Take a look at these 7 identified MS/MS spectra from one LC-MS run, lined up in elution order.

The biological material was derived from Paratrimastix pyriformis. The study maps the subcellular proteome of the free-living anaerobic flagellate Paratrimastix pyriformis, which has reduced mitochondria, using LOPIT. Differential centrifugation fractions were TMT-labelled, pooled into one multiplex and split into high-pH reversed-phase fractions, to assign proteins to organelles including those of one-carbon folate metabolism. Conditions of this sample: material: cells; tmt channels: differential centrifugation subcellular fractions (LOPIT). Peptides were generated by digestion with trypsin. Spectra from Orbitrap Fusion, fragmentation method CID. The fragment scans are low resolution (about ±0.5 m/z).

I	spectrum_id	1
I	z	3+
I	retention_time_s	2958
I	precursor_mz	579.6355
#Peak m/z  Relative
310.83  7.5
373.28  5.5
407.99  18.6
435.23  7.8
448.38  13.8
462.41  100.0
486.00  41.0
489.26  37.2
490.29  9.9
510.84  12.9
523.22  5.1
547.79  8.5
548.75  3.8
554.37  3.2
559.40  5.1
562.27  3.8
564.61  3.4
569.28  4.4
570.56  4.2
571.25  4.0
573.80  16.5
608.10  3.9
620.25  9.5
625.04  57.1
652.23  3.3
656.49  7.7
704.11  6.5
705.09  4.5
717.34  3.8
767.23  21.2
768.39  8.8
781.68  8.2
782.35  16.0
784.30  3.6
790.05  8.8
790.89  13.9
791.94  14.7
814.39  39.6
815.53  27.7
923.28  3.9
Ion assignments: 523.22 = y5, 620.25 = y6 +P, 717.34 = y7 +P, 814.39 = y8 +P, 407.99 = y8++, 486.00 = y9++ +R, 625.04 = y11++ +YD, 489.26 = b3 +[TMT6plex]-SGD, 652.23 = b4 +Y, 767.23 = b5 +D, 923.28 = b6 +R, 462.41 = b6++, 510.84 = b7++ +P, 559.40 = b8++ +P, 656.49 = b10++ +PP, 782.35 = b13++ +PPG, 573.80 = parent-H2O+++, 490.29 = b3 iso1, 768.39 = b5 iso1
Likeliest peptide: [TMT6plex]-SGDYDRPPPPPPGR
Estimated confidence: near certain, 99%
Explained intensity: 72% | From protein: K Homology domain-containing protein (PAPYR_1255, A0ABQ8UU73) | Species: Paratrimastix pyriformis | Precursor neutral mass: 1735.885 Da

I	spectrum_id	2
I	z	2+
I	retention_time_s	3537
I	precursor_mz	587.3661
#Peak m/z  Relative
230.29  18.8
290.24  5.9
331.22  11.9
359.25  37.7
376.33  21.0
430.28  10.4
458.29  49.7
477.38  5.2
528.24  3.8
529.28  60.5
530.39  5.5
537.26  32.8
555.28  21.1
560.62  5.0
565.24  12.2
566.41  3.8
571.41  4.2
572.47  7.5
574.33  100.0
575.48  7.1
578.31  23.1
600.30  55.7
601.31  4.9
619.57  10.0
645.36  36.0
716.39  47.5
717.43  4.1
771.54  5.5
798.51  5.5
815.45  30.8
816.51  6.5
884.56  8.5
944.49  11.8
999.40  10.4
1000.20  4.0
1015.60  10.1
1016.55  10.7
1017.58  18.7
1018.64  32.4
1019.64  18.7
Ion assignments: 376.33 = y1 +K[TMT6plex], 477.38 = y2 +T, 574.33 = y3 +P, 645.36 = y4 +A, 716.39 = y5 +A, 815.45 = y6 +V, 359.25 = b1 +[TMT6plex]-E, 458.29 = b2 +V, 529.28 = b3 +A, 600.30 = b4 +A, 331.22 = a1, 430.28 = a2, 578.31 = parent-H2O++, 530.39 = b3 iso1, 575.48 = y3 iso1, 601.31 = b4 iso1, 717.43 = y5 iso1, 816.51 = y6 iso1
Likeliest peptide: [TMT6plex]-EVAAPTK[TMT6plex]
Estimated confidence: near certain, 99%
Explained intensity: 66% | From protein: NEDD8-activating enzyme E1 catalytic subunit (PAPYR_10570, A0ABQ8U9H5) | Species: Paratrimastix pyriformis | Precursor neutral mass: 1172.718 Da

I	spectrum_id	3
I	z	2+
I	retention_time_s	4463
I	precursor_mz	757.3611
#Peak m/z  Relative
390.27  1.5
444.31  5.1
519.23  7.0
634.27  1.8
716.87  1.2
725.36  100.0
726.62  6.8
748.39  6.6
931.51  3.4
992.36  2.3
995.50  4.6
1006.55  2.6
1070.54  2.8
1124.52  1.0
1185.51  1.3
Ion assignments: 390.27 = y3 +TNR, 519.23 = y4 +E, 1070.54 = y9, 1185.51 = y10 +D, 444.31 = b2 +[TMT6plex]-VD, 995.50 = b7, 1124.52 = b8 +E, 748.39 = parent-H2O++
Likeliest peptide: [TMT6plex]-VDAFM[Oxidation]ADETNR
Estimated confidence: near certain, 99%
Explained intensity: 20% | From protein: Ubiquitinconjugating enzyme subfamily protein (PAPYR_6789, A0ABQ8UK41) | Species: Paratrimastix pyriformis | Precursor neutral mass: 1512.708 Da

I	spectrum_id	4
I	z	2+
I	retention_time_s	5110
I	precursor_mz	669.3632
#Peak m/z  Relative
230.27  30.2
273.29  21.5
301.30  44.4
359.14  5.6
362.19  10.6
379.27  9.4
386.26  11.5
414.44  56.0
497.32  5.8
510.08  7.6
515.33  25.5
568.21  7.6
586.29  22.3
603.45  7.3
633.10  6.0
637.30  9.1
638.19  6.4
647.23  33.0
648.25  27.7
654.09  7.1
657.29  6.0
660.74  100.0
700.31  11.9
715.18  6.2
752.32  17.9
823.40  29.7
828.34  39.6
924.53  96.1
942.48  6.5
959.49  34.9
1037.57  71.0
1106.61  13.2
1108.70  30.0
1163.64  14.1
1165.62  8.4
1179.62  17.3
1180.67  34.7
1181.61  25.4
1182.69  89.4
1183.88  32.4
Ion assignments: 379.27 = y3 +FGR, 752.32 = y6 +NQM, 823.40 = y7 +A, 924.53 = y8 +T, 1037.57 = y9 +I, 301.30 = b1 +[TMT6plex]-A, 414.44 = b2 +I, 515.33 = b3 +T, 586.29 = b4 +A, 700.31 = b5 +N, 959.49 = b7 +QM, 1106.61 = b8 +F, 1163.64 = b9 +G, 362.19 = y3-NH3, 497.32 = b3-H2O, 942.48 = b7-NH3, 273.29 = a1, 386.26 = a2, 660.74 = parent-H2O++
Likeliest peptide: [TMT6plex]-AITANQMFGR
Estimated confidence: near certain, 99%
Explained intensity: 58% | From protein: Dynein heavy chain 8 (PAPYR_5947, A0ABQ8ULL9) | Species: Paratrimastix pyriformis | Precursor neutral mass: 1336.712 Da

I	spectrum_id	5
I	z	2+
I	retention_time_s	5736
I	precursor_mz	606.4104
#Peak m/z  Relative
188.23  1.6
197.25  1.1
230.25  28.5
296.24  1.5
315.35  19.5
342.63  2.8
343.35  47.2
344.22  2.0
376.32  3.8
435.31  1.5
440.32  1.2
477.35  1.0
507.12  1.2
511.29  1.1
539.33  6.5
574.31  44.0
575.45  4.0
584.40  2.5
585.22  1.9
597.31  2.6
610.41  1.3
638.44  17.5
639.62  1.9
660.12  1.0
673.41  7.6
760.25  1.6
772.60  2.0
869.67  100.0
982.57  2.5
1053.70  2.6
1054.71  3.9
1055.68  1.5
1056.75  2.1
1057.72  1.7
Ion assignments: 376.32 = y1 +K[TMT6plex], 477.35 = y2 +T, 574.31 = y3 +P, 673.41 = y4 +V, 869.67 = y6 +PV, 343.35 = b1 +[TMT6plex]-L, 539.33 = b3 +PV, 638.44 = b4 +V, 315.35 = a1, 597.31 = parent-H2O++, 575.45 = y3 iso1, 639.62 = b4 iso1
Likeliest peptide: [TMT6plex]-LPVVPTK[TMT6plex]
Estimated confidence: near certain, 99%
Explained intensity: 79% | From protein: AP-2 complex subunit alpha-1 (PAPYR_3269, A0ABQ8USV9) | Species: Paratrimastix pyriformis | Precursor neutral mass: 1210.806 Da

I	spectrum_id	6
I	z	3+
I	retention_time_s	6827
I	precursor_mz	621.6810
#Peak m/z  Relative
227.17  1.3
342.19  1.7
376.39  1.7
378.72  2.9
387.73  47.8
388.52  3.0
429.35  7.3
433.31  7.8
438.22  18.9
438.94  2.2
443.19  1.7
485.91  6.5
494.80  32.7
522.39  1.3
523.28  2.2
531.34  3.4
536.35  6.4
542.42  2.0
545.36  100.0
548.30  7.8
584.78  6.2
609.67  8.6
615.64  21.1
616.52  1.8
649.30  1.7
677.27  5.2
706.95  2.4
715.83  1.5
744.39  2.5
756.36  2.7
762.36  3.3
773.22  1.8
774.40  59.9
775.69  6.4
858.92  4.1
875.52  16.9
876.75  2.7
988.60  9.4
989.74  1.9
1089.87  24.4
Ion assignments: 433.31 = y2 +GK[TMT6plex], 548.30 = y3 +D, 677.27 = y4 +E, 774.40 = y5 +P, 387.73 = y5++, 762.36 = b5, 545.36 = b8++ +LLT, 531.34 = y3-NH3, 756.36 = y5-H2O, 536.35 = b8-H2O++, 584.78 = b9-H2O++, 706.95 = b11-H2O++, 438.22 = y6++ or b6++, 494.80 = y7++ or b7++, 875.52 = y6 or b6, 988.60 = y7 or b7, 615.64 = parent-H2O+++
Likeliest peptide: [TMT6plex]-GTSWTLLTPEDGK[TMT6plex]
Estimated confidence: near certain, 99%
Explained intensity: 79% | From protein: RNA helicase (PAPYR_3459, A0ABQ8UQV3) | Species: Paratrimastix pyriformis | Precursor neutral mass: 1862.021 Da

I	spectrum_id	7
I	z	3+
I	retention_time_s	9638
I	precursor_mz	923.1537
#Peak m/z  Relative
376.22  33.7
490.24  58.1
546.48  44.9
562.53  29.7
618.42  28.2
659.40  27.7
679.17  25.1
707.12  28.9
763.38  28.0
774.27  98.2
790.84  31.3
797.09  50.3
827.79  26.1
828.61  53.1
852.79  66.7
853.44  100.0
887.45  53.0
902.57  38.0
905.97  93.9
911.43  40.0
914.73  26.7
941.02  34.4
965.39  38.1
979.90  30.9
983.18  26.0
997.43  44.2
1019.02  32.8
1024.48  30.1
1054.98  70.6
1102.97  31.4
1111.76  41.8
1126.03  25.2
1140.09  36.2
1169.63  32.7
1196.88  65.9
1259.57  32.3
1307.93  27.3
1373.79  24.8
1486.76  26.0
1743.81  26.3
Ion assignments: 376.22 = y1 +K[TMT6plex], 546.48 = y3 +GI, 659.40 = y4 +L, 774.27 = y5 +D, 887.45 = y6 +I, 1024.48 = y7 +H, 828.61 = y13++, 707.12 = b4, 965.39 = b7 +SGN, 1169.63 = b9 +FG, 1373.79 = b11 +FG, 1486.76 = b12 +I, 1743.81 = b14 +QE, 941.02 = b15++ +H, 997.43 = b16++ +I, 1054.98 = b17++ +D, 1111.76 = b18++ +L, 1140.09 = b19++ +G, 1196.88 = b20++ +I, 679.17 = a4 or b11-NH3++
Likeliest peptide: [TMT6plex]-NFSESGNFGFGIQEHIDLGIK[TMT6plex]
Estimated confidence: near certain, 99%
Explained intensity: 50% | From protein: 60S ribosomal protein L11 (PAPYR_9402, A0ABQ8UFL0) | Species: Paratrimastix pyriformis | Precursor neutral mass: 2766.439 Da